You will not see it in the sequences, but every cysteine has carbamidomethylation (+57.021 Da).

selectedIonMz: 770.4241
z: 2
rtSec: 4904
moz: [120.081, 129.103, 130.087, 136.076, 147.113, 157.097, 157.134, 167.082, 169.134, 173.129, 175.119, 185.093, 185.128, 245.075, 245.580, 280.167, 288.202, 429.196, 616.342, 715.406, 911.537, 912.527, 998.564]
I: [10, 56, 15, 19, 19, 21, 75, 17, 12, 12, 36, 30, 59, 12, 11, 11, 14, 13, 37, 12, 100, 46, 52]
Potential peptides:
- ALEDLSPVVGAAEIR (99%)
Monoisotopic mass: 1538.8304 Da; Bonds covered: 8 of 14; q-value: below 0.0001; Neutral mass: 1538.834 Da; Order not shown by the fragments: A1-L2, E3-D4, P7-V8, G10-E13
Annotation:
ion	m/z
y9	911.537
a2	157.134
b2	185.128
int. VG-28	129.103
y10	998.564
y6	616.342
y1	175.119
int. SP	185.093
int. VG	157.097
int. SP-18	167.082
y2	288.202
b4	429.196
y7	715.406
int. ED	245.075

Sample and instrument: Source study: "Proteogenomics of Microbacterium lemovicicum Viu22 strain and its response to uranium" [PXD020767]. In terms of species, the sample is from Microbacterium sp. LEw-1055. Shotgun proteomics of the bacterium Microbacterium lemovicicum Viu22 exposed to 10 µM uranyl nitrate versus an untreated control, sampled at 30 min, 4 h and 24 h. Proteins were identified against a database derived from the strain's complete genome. Sample conditions: strain: Viu22. Digestion enzyme: trypsin. Data were collected on Q Exactive HF.